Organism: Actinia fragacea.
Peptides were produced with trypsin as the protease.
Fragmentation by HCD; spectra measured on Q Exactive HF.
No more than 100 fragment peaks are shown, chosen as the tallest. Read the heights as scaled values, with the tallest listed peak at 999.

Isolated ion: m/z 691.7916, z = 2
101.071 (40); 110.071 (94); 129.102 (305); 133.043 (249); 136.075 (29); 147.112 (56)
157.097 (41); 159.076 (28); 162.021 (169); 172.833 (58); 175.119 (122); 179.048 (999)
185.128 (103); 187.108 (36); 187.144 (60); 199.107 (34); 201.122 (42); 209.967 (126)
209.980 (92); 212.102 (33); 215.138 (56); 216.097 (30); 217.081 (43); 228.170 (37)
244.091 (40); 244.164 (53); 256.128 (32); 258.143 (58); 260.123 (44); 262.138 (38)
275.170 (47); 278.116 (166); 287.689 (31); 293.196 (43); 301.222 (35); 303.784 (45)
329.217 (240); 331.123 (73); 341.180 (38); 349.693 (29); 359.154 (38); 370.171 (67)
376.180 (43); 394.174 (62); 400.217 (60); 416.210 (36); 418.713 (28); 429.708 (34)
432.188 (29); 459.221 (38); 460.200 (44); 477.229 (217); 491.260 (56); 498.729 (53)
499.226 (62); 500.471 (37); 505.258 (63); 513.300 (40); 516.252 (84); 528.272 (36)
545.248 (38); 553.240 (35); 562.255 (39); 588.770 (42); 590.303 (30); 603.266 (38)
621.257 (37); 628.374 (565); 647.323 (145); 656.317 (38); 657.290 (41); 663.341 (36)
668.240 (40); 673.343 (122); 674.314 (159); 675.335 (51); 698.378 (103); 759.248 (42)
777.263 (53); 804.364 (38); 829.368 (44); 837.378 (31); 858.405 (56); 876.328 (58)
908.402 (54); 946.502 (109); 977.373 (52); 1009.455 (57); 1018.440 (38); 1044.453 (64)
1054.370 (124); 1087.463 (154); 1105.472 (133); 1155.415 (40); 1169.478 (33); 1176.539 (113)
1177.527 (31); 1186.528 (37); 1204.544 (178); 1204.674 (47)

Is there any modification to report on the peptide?
Yes, the following: carbamidomethylation on C8, carbamidomethylation on C9 and carbamidomethylation on C12.

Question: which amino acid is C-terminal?
Residue: cysteine (C).

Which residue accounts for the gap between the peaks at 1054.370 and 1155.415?
Difference 101.045, in line with threonine (T) (residue mass 101.048).

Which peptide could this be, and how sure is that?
{"KVTPSGQC[+57.0215]C[+57.0215]SVC[+57.0215]": "99%"}

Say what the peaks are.
101.071 imm(Q), 133.043 imm(C(cam)), 179.048 y1, 228.170 b2, 278.116 y2, 301.222 a3, 329.217 b3, 341.180 b7-17^2+, 349.693 b7^2+, 370.171 internal-PSGQ, 429.708 b8^2+, 513.300 b5, 553.240 b10^2+, 698.378 b7, 858.405 b8, 1018.440 b9, 1054.370 y9, 1087.463 b10-18, 1105.472 b10, 1155.415 y10, 1176.539 a11, 1186.528 b11-18, 1204.544 b11

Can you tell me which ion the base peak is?
m/z 179.048, ion y1, the last residue (C), charge 1+.